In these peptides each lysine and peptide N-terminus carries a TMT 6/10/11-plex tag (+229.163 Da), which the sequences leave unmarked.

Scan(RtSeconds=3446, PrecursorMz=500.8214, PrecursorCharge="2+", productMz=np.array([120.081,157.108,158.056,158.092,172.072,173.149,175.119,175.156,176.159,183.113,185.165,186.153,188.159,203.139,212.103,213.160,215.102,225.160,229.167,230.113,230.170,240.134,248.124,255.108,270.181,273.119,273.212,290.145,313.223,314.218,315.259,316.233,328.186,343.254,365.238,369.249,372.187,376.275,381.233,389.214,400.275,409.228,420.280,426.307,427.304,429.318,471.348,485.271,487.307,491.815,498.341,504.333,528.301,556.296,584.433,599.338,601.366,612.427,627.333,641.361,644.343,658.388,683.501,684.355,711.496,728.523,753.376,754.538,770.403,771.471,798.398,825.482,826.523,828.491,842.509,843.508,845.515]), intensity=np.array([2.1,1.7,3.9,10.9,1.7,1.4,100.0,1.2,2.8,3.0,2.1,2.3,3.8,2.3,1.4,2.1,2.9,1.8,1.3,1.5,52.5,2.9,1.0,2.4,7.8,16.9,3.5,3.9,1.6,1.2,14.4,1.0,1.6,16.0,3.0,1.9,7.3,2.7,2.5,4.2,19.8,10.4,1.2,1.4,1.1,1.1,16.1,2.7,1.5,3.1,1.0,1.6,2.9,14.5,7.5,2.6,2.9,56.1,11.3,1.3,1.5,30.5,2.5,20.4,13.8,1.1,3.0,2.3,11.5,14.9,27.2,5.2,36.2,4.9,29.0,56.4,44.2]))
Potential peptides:
1) LGVIVDR, probability 0.90
Modified residues: only the fixed ones
Elemental formula: C42[13C]4H82N11[15N]O12
Mass error: +0.3 ppm
Backbone bonds with an ion: 5 of 6
Organism: Drosophila melanogaster
Peaks accounted for: 175.119 -> y1, 290.145 -> y2, 389.214 -> y3, 601.366 -> y5, 658.388 -> y6, 343.254 -> b1, 400.275 -> b2, 612.427 -> b4, 711.496 -> b5, 826.523 -> b6, 157.108 -> y1-H2O, 158.092 -> y1-NH3, 273.119 -> y2-NH3, 372.187 -> y3-NH3, 485.271 -> y4-NH3, 641.361 -> y6-NH3, 315.259 -> a1, 471.348 -> a3, 584.433 -> a4, 683.501 -> a5, 491.815 -> parent-H2O++, 185.165 -> internal VI-CO, 213.160 -> internal VI, 215.102 -> internal VD, 270.181 -> internal GVI, 328.186 -> internal IVD, 369.249 -> internal GVIV, 230.170 -> cleaved tag

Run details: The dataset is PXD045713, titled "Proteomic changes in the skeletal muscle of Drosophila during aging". Origin (species): Drosophila melanogaster. Enzyme used for proteolysis: trypsin. The mass spectrometer used was Orbitrap Fusion, with HCD as the fragmentation method.